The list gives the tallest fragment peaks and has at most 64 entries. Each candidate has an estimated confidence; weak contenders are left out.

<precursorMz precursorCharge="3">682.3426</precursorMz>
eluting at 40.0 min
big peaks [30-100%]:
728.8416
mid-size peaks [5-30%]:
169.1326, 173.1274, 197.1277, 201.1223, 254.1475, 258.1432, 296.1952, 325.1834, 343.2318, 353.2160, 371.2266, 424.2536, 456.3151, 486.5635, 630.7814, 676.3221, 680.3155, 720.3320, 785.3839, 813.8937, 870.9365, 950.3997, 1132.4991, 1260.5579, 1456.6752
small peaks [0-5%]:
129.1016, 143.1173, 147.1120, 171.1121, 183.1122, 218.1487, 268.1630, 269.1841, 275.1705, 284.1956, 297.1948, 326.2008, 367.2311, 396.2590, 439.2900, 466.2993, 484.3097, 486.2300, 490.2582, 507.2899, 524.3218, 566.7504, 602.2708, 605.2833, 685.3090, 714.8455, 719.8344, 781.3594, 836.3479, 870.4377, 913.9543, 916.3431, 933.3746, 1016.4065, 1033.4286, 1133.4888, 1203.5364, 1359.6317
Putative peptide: ISLGLPVGAVM[+57.0215]NC[+57.0215]ADNTGAK
Assignment confidence: about even, 50%
Alternatives: another sequence or form, about even, 50%
Measured neutral mass: 2044.006 Da
Annotation:
- 129.1016: y1-H2O
- 147.1120: y1
- 173.1274: a2
- 183.1122: b2-H2O
- 201.1223: b2
- 218.1487: y2
- 254.1475: internal PVG
- 258.1432: y3-NH3
- 268.1630: internal GLP
- 275.1705: y3
- 284.1956: internal LGL
- 296.1952: b3-H2O
- 325.1834: internal PVGA
- 343.2318: a4
- 353.2160: b4-H2O
- 367.2311: internal GLPV
- 371.2266: b4
- 424.2536: internal PVGAV
- 456.3151: a5
- 466.2993: b5-H2O
- 484.3097: b5
- 490.2582: y5
- 605.2833: y6
- 676.3221: y7
- 781.3594: y15++
- 836.3479: y8
- 933.3746: y9-NH3
- 950.3997: y9

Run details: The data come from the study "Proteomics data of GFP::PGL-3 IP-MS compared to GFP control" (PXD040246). The sample material stems from Caenorhabditis elegans. The sample: material: embryos; treatment: heat stress (26 °C); extract: GFP-Trap immunoprecipitation. Digestion of the proteins employed trypsin. Mass spectrometer: Orbitrap Exploris 480. Fragmentation method: HCD.